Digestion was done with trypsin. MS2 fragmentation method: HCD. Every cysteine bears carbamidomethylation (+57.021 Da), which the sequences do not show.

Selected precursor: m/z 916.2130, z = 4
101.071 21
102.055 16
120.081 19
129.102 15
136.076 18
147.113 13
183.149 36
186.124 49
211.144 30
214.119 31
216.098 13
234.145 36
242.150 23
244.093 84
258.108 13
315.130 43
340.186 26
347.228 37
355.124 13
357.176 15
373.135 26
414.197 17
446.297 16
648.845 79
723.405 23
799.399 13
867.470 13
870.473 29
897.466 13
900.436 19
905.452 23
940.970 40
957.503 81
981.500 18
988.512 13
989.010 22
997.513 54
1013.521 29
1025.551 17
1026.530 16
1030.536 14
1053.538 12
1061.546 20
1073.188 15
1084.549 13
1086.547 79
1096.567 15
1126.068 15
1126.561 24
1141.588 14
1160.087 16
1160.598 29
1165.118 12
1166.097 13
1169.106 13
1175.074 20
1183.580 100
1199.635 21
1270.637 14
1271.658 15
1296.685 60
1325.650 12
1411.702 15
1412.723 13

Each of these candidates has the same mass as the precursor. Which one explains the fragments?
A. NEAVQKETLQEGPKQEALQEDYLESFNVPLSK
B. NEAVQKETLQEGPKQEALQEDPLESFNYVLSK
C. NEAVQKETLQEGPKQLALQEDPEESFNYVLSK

Answer: B (NEAVQKETLQEGPKQEALQEDPLESFNYVLSK).

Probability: 0.99
What each peak is: 1183.580 b21^2, 244.093 b2, 957.503 y8, 648.845 y11^2, 1086.547 y9, 1296.685 y11, 997.513 b18^2, 315.130 b3, 940.970 b17^2, 347.228 y3, 183.149 PL-28 internal, 234.145 y2, 211.144 PL internal, 1013.521 b9, 870.473 y7, 373.135 QED internal, 340.186 PLE internal, 1126.561 b20^2 iso1, 242.150 LQ internal, 905.452 b16^2, 723.405 y6, 989.010 b18-18^2 iso1, 1199.635 y10, 101.071 imm(Q), 1061.546 b19^2, 1175.074 b21-17^2, 900.436 b8, 120.081 imm(F), 136.076 imm(Y), 414.197 b4, 446.297 y4, 102.055 imm(E), 1411.702 y12, 1126.068 b20^2, 129.102 y1-18, 1141.588 b10, 1270.637 b11, 147.113 y1, 988.512 b18-18^2, 799.399 b7, 258.108 QE internal, 355.124 QED-18 internal, 216.098 a2